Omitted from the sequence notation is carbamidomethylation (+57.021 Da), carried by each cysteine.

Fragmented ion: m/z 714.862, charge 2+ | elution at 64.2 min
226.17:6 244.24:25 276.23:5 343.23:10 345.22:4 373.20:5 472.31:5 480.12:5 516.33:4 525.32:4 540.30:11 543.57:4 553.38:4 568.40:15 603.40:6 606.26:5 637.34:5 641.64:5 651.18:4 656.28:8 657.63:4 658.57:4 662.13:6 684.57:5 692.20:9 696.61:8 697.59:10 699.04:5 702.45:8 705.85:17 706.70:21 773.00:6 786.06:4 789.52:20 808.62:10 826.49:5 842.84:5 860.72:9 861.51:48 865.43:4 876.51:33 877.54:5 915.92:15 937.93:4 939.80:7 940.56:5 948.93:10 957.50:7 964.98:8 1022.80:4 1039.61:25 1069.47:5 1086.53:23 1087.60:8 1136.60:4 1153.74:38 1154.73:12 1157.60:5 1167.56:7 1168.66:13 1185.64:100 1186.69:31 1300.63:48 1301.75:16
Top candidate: KFNYSSVMEVPK [near certain]
Calculated monoisotopic mass: 1427.7119 Da | Explained intensity: 69% | Protein: Large ribosomal subunit protein uL5 (rplE, A6QJ80) | Location: 19-30 | Species: Staphylococcus aureus | Precursor neutral mass: 1427.709 Da
Labelled peaks:
226.17 6 y2-H2O
244.24 25 y2
276.23 5 b2
343.23 10 y3
345.22 4 n/a
373.20 5 b3-NH3
472.31 5 y4
480.12 5 n/a
516.33 4 n/a
525.32 4 a4
540.30 11 n/a
543.57 4 n/a
553.38 4 b4
568.40 15 y10-H2O^2+
603.40 6 y5
606.26 5 n/a
637.34 5 n/a
641.64 5 n/a
651.18 4 n/a
656.28 8 n/a
657.63 4 n/a
658.57 4 n/a
662.13 6 n/a
684.57 5 y6-H2O
692.20 9 n/a
696.61 8 n/a
697.59 10 n/a
699.04 5 n/a
702.45 8 y6
705.85 17 parent-H2O^2+
706.70 21 parent-NH3^2+
773.00 6 n/a
786.06 4 n/a
789.52 20 y7
808.62 10 n/a
826.49 5 b7
842.84 5 n/a
860.72 9 n/a
861.51 48 n/a
865.43 4 n/a
876.51 33 y8
877.54 5 y8 isotope
915.92 15 n/a
937.93 4 n/a
939.80 7 n/a
940.56 5 n/a
948.93 10 n/a
957.50 7 b8
964.98 8 n/a
1022.80 4 n/a
1039.61 25 y9
1069.47 5 b9-NH3
1086.53 23 b9
1087.60 8 b9 isotope
1136.60 4 y10-NH3
1153.74 38 y10
1154.73 12 y10 isotope
1157.60 5 a10
1167.56 7 b10-H2O
1168.66 13 b10-NH3
1185.64 100 b10
1186.69 31 b10 isotope
1300.63 48 y11
1301.75 16 y11 isotope

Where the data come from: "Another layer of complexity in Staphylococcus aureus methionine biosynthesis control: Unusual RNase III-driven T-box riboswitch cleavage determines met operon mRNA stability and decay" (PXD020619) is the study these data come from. In terms of species, the sample is from Staphylococcus aureus subsp. aureus str. Newman. Enzyme used for proteolysis: trypsin. Fragmentation = CID. Low-resolution MS/MS; allow 0.5 m/z on fragment masses.